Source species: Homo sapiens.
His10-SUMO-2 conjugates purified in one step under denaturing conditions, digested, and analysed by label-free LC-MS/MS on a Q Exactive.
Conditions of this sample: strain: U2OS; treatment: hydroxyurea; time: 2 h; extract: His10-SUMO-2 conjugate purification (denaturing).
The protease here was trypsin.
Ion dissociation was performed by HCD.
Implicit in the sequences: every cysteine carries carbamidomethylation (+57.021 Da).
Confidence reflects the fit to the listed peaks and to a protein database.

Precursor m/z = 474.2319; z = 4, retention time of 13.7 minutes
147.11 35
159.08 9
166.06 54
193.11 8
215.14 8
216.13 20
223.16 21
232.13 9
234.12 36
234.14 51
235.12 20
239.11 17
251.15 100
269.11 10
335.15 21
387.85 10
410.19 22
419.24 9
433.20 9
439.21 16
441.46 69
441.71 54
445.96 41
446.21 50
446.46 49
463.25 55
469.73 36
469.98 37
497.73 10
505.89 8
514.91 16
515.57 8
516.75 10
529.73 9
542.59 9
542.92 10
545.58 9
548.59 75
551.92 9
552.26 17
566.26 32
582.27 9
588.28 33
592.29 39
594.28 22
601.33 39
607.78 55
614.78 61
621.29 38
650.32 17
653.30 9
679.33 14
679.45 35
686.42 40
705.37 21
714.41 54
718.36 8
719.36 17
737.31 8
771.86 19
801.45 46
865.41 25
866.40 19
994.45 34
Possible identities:
#1 IHTGEKPHECLECRK (prob. 99%)
Molecular formula: C78H128N26O25S2
Mass error: -0.0 ppm
Bonds covered: 11 of 14
Species: Homo sapiens
Residues the ladder does not order: G4-K6, C13-R14
Assignments: 147.11 y1; 463.25 y3; 232.13 y3²⁺; 592.29 y4; 705.37 y5; 865.41 y6; 433.20 y6²⁺; 994.45 y7; 497.73 y7²⁺; 566.26 y8²⁺; 614.78 y9²⁺; 410.19 y9³⁺; 771.86 y12²⁺; 514.91 y12³⁺; 548.59 y13³⁺; 594.28 y14³⁺; 445.96 y14⁴⁺; 251.15 b2; 446.21 y3-NH3; 223.16 a2; 469.73 precursor-H2O⁴⁺; 469.98 precursor-NH3⁴⁺; 159.08 int. TG; 235.12 int. PH; 239.11 int. HT